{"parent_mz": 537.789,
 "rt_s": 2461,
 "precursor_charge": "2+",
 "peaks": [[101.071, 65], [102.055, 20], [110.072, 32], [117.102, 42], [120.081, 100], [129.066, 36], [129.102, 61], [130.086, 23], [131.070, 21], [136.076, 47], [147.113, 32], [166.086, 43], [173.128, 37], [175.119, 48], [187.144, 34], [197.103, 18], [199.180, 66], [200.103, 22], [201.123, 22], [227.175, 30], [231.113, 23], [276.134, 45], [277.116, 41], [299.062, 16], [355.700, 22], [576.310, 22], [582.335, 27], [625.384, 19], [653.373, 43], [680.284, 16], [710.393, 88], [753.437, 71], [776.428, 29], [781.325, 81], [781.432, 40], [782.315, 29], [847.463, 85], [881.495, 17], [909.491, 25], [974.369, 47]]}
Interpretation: GRPASLAGAQF
Probability correct: 0.99
Close rivals: -
Mods: none
Formula: C47H75N15O14
Explained intensity: 42%
Bond coverage: 5 of 10
Protein: Transcription factor E2-alpha (TCF3, P15923)
Location: 35-45
Stretches of unproven order: G1-L6
Labelled peaks:
imm. F: 120.081
b(8): 710.393
a(9): 753.437
imm. Q: 101.071
y(2)-H2O: 276.134
b(7): 653.373
y(1): 166.086
y(2)-NH3: 277.116
b(9): 781.432
b(6): 582.335
b(10): 909.491
int. AGA: 200.103
b(8)^2+: 355.700
b(2)-NH3: 197.103
a(10): 881.495

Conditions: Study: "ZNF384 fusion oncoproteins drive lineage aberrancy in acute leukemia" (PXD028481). The sample under study is from Homo sapiens. For digestion, trypsin was used. The spectra come from Q Exactive, and fragmentation was by HCD.